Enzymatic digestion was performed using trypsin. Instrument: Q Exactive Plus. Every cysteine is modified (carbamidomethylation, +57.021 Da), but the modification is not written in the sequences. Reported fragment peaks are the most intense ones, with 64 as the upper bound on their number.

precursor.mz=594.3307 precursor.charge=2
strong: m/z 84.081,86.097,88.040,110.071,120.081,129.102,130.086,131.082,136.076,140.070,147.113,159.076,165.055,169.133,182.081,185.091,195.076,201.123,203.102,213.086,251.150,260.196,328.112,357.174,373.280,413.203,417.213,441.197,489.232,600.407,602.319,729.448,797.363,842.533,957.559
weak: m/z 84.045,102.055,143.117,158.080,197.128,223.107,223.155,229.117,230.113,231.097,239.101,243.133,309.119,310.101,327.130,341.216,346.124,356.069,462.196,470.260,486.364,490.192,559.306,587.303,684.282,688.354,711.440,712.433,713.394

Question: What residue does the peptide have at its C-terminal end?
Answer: Lysine, i.e. K.

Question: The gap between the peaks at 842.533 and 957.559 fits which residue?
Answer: gap=115.026; residue=aspartate (D); residue mass=115.027

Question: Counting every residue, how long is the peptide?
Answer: Residues: 10.

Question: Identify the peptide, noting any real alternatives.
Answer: ETDLENLLLK (0.99)

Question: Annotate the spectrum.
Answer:
84.05  imm(E-H2O)
84.08  imm(K-NH3)
86.10  imm(L/I)
88.04  imm(D)
102.06  a1
129.10  y1-H2O
130.09  y1-NH3
147.11  y1
201.12  int(DL-CO)
203.10  a2
213.09  b2-H2O
229.12  int(DL)
231.10  b2
243.13  int(LE)
260.20  y2
328.11  b3-H2O
341.22  int(NLL)
346.12  b3
357.17  int(LEN)
373.28  y3
441.20  b4-H2O
470.26  int(LENL)
486.36  y4
600.41  y5
684.28  b6-H2O
711.44  y6-H2O
729.45  y6
797.36  b7-H2O
842.53  y7
957.56  y8

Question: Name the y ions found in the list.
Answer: y1, y2, y3, y4, y5, y6, y7 and y8.